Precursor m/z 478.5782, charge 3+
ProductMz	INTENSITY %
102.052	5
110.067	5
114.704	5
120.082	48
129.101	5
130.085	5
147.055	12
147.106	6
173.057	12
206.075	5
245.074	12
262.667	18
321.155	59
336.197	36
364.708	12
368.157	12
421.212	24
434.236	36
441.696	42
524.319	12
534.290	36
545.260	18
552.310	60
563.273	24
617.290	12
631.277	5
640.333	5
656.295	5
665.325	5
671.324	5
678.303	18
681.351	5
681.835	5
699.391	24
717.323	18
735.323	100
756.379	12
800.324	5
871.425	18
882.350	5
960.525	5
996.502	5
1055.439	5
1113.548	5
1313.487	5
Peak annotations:
699.391,y6
756.379,y7
871.425,y8
681.835,y12^2
563.273,b5
678.303,b6
735.323,b7
368.157,b7^2
681.351,y6-H2O
545.260,b5-H2O
717.323,b7-H2O
120.082,imm F
Candidate: AFLCKDGDPKSPR
Confidence in the match: 85%
Mods: none | Theoretical neutral mass: 1432.7133 Da | Error: -0.4 ppm | Intensity explained: 39% | Bonds covered: 4 of 12 | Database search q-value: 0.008 | Source protein: D-glutamate cyclase, mitochondrial (Dglucy, Q8BH86) | Residues: 416-428

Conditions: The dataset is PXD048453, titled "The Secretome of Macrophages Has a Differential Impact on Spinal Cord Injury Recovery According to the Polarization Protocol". The sample originates from Mus musculus. The study tests whether the secretome (soluble factors and extracellular vesicles) of spleen-derived mouse macrophages polarized with different stimuli supports neuronal growth and recovery after spinal cord injury. Proteomics compares the secreted proteins of macrophages polarized with IFN-γ+LPS, IL-4+IL-13 or IL-10+TGF-β1. Experimental condition: strain: C57BL/6; material: secretome (conditioned medium) of spleen-derived macrophages; medium: RPMI with 1% penicillin-streptomycin (serum-free, 12 h conditioning). Protein digestion was performed with trypsin. These spectra were measured on TripleTOF 6600.